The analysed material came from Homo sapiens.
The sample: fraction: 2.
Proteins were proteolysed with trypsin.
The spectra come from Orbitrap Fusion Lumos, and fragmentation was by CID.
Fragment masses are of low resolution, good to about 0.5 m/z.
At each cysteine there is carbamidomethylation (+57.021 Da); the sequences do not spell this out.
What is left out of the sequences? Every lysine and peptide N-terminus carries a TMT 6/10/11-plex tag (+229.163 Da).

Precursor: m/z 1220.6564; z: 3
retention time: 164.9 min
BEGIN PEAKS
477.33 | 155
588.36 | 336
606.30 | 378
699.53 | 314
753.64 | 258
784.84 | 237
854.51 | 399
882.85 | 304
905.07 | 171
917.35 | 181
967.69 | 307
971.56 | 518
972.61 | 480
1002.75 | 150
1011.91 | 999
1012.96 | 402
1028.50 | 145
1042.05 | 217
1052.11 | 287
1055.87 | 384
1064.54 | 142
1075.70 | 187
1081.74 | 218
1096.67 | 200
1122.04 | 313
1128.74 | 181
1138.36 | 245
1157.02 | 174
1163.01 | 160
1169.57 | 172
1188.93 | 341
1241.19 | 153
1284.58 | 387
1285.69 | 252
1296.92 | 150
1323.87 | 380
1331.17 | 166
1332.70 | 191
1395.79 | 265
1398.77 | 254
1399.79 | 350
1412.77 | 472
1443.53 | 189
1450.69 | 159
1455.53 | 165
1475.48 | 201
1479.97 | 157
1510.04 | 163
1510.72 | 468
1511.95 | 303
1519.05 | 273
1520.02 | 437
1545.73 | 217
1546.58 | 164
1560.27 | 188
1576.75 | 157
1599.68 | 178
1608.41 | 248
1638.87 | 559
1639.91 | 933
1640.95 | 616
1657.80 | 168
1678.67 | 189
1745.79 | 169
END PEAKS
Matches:
* VTDLAELPSEILGAPEAADTDLEILTFETK, probability 0.90
Molecular formula: C158[13C]8H269N33[15N]2O56 | Calculated mass: 3658.9487 Da | Matched intensity: 30% | Cleavages seen: 10 of 29 | Taxon: Homo sapiens | Neutral mass: 3658.947 Da | Residues whose order the peaks leave open: V1-L7, S9-E10, G13-A14, P15-D21, L22-I24, T26-F27, T29-K30
Matched peaks:
- y2, 477.33
- y3, 606.30
- y5, 854.51
- y6, 967.69
- b7, 971.56
- y16^2+, 1011.91
- y18^2+, 1075.70
- b21^2+, 1169.57
- y20^2+, 1188.93
- b10, 1284.58
- b10 13C, 1285.69
- y22^2+, 1296.92
- b12, 1510.72
- b27-18^2+, 1519.05
- b14, 1638.87